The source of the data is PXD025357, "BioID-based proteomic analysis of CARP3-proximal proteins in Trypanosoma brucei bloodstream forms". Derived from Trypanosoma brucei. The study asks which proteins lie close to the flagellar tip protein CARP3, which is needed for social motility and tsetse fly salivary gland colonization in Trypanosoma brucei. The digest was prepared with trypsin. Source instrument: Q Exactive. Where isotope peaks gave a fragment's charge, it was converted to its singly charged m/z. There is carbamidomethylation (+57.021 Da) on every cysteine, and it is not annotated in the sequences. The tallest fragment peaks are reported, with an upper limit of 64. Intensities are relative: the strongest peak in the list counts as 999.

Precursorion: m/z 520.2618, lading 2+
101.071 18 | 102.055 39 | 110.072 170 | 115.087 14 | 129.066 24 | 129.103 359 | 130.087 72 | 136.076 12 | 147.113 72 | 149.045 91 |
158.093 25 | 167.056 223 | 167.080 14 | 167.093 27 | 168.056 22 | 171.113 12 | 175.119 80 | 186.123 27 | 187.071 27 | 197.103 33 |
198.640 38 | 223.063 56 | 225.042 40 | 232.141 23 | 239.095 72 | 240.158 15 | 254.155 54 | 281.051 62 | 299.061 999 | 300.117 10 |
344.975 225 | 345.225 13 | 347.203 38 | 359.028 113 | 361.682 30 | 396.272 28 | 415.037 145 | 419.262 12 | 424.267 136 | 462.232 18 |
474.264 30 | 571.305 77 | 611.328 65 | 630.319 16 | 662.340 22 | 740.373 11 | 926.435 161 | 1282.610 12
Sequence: IGEEHEAVR
Est. probability: 99%
Bonds covered: 7 of 8
Protein match: histidine--tRNA ligase (Tb06.4M18.280, Q584V0)
Protein's organism: Trypanosoma brucei
Precursor neutral mass: 1038.509 Da
Annotation: 102.055 -> Imm-E | 110.072 -> Imm-H | 158.093 -> y1-17 | 171.113 -> b2 | 175.119 -> y1 | 345.225 -> y3 | 361.682 -> y6-18^2+ | 474.264 -> y4 | 611.328 -> y5 | 740.373 -> y6 | 926.435 -> y8